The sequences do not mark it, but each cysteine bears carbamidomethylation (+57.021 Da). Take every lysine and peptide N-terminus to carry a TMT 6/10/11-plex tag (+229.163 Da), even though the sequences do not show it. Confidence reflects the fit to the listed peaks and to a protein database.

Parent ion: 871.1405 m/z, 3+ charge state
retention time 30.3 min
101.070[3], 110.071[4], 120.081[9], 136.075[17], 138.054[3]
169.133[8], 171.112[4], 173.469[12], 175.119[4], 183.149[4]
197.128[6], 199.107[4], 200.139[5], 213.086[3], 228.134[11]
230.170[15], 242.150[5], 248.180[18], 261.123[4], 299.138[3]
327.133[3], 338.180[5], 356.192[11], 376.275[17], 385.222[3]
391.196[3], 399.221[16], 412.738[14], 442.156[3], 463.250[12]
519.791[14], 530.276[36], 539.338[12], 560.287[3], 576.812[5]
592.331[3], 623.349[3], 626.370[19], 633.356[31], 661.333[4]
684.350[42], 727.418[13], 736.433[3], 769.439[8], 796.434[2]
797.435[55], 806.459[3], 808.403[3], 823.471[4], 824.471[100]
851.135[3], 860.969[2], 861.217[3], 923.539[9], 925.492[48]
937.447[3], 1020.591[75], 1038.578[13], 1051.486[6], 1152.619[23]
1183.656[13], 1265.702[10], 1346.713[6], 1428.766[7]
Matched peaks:
376.275 y1
539.338 y2
626.370 y3
727.418 y4
824.471 y5
412.738 y5^2
923.539 y6
1020.591 y7
1183.656 y8
592.331 y8^2
1346.713 y9
530.276 b3
684.350 b5
797.435 b6
925.492 b7
1038.578 b8
1152.619 b9
1265.702 b10
1428.766 b11
806.459 y5-H2O
769.439 a6
169.133 internal PV-CO
171.112 internal GI
197.128 internal PV
199.107 internal PT
200.139 internal IN-CO
213.086 internal DP
228.134 internal IN
242.150 internal IQ
261.123 internal YP
299.138 internal YY-CO
327.133 internal YY
356.192 internal QIN
391.196 internal NIY
623.349 internal PGIQIN
101.070 imm(Q)
136.075 imm(Y)
230.170 whole tag
Likeliest peptide: ANDPGIQINIYYPVPTSYK
Chance of being right: 0.99
Modified residues: only the fixed ones
Formula: C116[13C]8H189N25[15N]2O34
Theoretical neutral mass: 2610.4099 Da
Precursor error: -3.9 ppm
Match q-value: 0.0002
Protein match: lytic cellulose monooxygenase (C4-dehydrogenating) (CTHT_0007530, G0RYQ6)
Position in protein: 199-217
Taxon: Chaetomium thermophilum
Measured neutral mass: 2610.400 Da

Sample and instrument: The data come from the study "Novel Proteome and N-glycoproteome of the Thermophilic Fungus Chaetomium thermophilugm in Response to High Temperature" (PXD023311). The origin of the sample is Thermochaetoides thermophila. Sample details: strain: CGMCC 3.17990; material: mycelium; medium: CCM medium; time: 3 days growth; temperature: 30, 50 and 55 °C mixed in one TMT set; fraction: 15. Protease for the digest: trypsin. How were the spectra acquired? On Q Exactive Plus, using HCD.